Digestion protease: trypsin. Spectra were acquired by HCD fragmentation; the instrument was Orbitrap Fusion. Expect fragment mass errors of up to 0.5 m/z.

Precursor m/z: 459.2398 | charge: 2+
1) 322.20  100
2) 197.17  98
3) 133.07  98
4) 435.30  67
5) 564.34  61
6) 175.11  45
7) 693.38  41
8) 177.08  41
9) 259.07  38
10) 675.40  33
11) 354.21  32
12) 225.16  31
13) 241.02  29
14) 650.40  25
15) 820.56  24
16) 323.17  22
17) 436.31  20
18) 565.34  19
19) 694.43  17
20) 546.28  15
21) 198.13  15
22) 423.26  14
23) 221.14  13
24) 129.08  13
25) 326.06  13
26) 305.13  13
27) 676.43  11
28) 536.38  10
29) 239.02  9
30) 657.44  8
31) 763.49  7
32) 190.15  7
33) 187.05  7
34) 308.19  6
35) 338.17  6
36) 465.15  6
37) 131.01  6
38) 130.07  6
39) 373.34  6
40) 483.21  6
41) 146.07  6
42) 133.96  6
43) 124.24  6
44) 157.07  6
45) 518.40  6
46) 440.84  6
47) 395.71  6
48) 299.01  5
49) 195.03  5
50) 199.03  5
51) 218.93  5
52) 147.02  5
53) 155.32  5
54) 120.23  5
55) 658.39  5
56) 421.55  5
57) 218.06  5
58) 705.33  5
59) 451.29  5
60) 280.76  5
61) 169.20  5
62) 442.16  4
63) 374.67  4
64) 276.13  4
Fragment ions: [(175.11, "y1 +R"), (322.20, "y2 +F"), (435.30, "y3 +I"), (564.34, "y4 +E"), (693.38, "y5 +E"), (225.16, "b2 +[Gln->pyro-Glu]-QI"), (354.21, "b3 +E"), (483.21, "b4 +E"), (157.07, "y1-H2O"), (305.13, "y2-NH3"), (546.28, "y4-H2O"), (465.15, "b4-H2O"), (197.17, "a2"), (326.06, "a3"), (120.23, "imm F"), (436.31, "y3+i"), (565.34, "y4+i"), (694.43, "y5+i")]
Match: [Gln->pyro-Glu]-QIEEIFR (confidence 98%)
Modified residues: cyclisation to pyroglutamate on the N-terminus; Chemical formula: C42H64N10O13; Theoretical neutral mass: 916.4654 Da; Precursor mass error: -0.4 ppm; Share of listed intensity explained: 51%; Observed mass: 916.465 Da; Order not shown by the fragments: Q1-I2